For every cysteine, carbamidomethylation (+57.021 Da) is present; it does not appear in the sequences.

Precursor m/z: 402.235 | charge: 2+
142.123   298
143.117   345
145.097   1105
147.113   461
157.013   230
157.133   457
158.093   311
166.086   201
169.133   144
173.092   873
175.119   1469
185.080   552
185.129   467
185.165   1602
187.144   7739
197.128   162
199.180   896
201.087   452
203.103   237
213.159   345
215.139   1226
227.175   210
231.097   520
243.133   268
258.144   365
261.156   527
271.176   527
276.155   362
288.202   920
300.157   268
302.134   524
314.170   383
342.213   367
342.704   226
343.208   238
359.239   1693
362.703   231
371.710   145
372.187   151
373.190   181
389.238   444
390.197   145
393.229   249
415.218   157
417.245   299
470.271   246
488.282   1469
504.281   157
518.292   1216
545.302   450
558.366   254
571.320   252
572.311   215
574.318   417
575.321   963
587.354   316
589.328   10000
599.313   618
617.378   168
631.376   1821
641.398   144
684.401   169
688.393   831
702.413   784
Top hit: TLTEALR
Confidence in the match: 99%
Mods: none
Molecular formula: C34H62N10O12
Bonds covered: 6 of 6
Protein match: NADP-dependent malic enzyme (B9G79_09885, A0A1Z3N8R4)
Protein's organism: Bdellovibrio bacteriovorus
Precursor neutral mass: 802.455 Da
Stretches of unproven order: none
Fragment matches: 175.119 [y1], 288.202 [y2], 359.239 [y3], 488.282 [y4], 589.328 [y5], 702.413 [y6], 215.139 [b2], 158.093 [y1-NH3], 271.176 [y2-NH3], 342.213 [y3-NH3], 470.271 [y4-H2O], 571.320 [y5-H2O], 684.401 [y6-H2O], 342.704 [y6-H2O^2], 197.128 [b2-H2O], 187.144 [a2], 393.229 [prec-H2O^2], 157.133 [int. AL-CO], 173.092 [int. EA-CO], 185.129 [int. AL], 201.087 [int. EA], 203.103 [int. TE-CO], 231.097 [int. TE], 302.134 [int. TEA], 314.170 [int. EAL], 415.218 [int. LTEA]

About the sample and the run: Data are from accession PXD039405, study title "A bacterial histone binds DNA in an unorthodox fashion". Sample details: organism: Bdellovibrio bacteriovorus; material: cells; extract: whole cell extract; method: Q Exactive, HCD, 120 min gradient. Enzymatic digestion was performed using trypsin. Fragmented using HCD.